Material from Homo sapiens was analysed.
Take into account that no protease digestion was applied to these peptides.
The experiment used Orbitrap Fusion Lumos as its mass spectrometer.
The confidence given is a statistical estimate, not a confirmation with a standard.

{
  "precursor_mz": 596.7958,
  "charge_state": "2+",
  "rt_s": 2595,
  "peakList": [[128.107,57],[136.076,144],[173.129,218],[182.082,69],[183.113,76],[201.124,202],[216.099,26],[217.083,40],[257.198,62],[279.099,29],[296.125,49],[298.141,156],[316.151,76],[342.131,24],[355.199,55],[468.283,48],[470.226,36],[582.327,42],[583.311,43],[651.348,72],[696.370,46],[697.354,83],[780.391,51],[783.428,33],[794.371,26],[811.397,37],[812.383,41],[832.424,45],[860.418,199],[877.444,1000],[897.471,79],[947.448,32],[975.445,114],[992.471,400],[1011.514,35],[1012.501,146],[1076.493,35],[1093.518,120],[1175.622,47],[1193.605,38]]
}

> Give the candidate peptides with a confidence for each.
VTDPEKLNNY [0.99]

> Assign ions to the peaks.
y7+ 877.444
y8+ 992.471
a2+ 173.129
b2+ 201.124
y7-NH3+ 860.418
b3-H2O+ 298.141
Y immonium 136.076
y9+ 1093.518
y8-NH3+ 975.445
b8+ 897.471
b2-H2O+ 183.113
b3+ 316.151
y5+ 651.348
y1+ 182.082
internal-PEK 355.199
y6+ 780.391
y2+ 296.125
internal-PEKL 468.283
internal-PEKLNN 696.370
internal-PEKLN 582.327
internal-TD 217.083
internal-DPEK 470.226
b9+ 1011.514
y9-NH3+ 1076.493
b7+ 783.428
y2-NH3+ 279.099
internal-DPE 342.131

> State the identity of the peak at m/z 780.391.
mz=780.391; ion=y6+; description=the last 6 residues (EKLNNY), charge 1+